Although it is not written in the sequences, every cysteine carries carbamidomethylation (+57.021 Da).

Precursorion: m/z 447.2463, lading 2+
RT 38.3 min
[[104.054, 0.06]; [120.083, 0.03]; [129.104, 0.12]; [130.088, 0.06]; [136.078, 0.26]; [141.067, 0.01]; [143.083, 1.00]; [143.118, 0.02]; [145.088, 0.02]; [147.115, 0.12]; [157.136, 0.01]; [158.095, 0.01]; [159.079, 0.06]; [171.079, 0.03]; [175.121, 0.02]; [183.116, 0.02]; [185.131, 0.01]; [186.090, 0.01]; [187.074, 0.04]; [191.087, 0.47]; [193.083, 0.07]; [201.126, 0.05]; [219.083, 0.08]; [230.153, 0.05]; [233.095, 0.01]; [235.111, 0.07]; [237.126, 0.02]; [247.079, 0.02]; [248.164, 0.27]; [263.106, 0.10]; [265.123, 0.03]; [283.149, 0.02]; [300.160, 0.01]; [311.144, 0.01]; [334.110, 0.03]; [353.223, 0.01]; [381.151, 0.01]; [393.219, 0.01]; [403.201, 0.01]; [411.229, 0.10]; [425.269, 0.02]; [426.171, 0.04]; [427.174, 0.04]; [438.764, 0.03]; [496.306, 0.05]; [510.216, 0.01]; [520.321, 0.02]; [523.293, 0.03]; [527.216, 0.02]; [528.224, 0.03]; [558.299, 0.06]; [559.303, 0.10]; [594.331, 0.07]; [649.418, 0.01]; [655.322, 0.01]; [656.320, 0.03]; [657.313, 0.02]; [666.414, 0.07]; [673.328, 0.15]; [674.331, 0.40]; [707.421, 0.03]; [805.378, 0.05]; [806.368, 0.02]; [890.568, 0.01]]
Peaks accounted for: 248.164 y2, 147.115 y1, 129.104 y1-H2O, 594.331 y5, 130.088 y1-NH3, 159.079 a2, 230.153 y2-H2O, 187.074 b2, 523.293 y4, 120.083 immonium F, 707.421 y6, 300.160 b3
ID: DALAFQTK
Certainty: confident
Mods: none; Theoretical neutral mass: 892.4654 Da; Precursor mass error: +14.1 ppm; Share of listed intensity explained: 19%; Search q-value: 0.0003; Protein match: Oxidoreductase (RAK27_09915, A0AAW9K2N1); Residues the ladder does not order: D1-A2, F5-Q6

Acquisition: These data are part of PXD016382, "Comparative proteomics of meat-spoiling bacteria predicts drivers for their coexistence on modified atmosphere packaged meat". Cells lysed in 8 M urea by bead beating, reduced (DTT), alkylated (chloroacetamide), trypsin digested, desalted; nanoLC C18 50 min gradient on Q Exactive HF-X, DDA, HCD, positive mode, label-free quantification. Conditions of this sample: material: bacterial cells; medium: meat simulation medium; time: exponential growth phase. Enzyme: trypsin. The fragmentation method was HCD, and the measurements were made on Q Exactive HF-X.